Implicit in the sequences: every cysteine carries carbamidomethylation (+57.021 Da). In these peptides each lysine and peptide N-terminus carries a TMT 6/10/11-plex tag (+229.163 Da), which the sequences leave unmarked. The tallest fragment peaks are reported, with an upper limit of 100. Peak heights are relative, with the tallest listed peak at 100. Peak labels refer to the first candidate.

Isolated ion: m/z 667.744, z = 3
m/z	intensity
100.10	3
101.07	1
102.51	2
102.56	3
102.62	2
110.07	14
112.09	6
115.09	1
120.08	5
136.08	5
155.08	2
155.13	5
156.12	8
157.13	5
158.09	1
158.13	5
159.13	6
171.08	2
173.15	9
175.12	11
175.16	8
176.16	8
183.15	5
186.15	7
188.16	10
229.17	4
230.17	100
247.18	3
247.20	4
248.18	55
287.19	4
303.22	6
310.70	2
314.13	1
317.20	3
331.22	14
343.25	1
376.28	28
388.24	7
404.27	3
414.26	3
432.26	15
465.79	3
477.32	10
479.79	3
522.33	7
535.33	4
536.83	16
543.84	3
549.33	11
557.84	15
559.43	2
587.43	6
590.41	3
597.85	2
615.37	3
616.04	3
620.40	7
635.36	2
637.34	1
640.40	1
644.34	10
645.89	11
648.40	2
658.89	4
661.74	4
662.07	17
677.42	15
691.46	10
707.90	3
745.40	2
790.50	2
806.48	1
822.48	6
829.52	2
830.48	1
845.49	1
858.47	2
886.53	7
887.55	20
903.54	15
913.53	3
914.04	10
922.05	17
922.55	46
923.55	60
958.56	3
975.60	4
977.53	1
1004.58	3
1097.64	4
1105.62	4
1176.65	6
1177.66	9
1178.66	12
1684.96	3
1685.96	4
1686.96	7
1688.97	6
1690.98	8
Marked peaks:
376.28  y1
620.40  y3
310.70  y3(2+)
677.42  y4
790.50  y5
887.55  y6
522.33  y7(2+)
707.90  y11(2+)
587.43  b1
829.52  b4
958.56  b5
479.79  b5(2+)
557.84  b6(2+)
635.36  y9-NH3(2+)
1097.64  b6-NH3
549.33  b6-NH3(2+)
597.85  b7-NH3(2+)
559.43  a1
661.74  parent-H2O(3+)
662.07  parent-NH3(3+)
112.09  imm. R-NH3
120.08  imm. F
230.17  tag ion
Possible identities:
- KAGNERPIGPFK [confident]
Modified residues: only the fixed ones; Formula: C83[13C]12H156N21[15N]3O22; Backbone bonds with an ion: 8 of 11; Taxon: Oreochromis niloticus; Precursor neutral mass: 2000.210 Da; Order taken from the database: A2-N4, P10-F11
Probably mixed in: TTPDTITK [z=2] - b2 432.26, y2 477.32, y3 590.41, b4 644.34, b5 745.40, y5 806.48, b6 858.47, y6 903.54, y7 1004.58

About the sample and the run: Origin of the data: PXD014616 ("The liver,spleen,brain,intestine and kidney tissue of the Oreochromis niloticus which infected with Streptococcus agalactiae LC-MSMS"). Sample origin: Oreochromis niloticus niloticus. Recorded for this sample: fraction: 10. Digestion of the proteins employed trypsin. How were the spectra acquired? On Q Exactive, using HCD.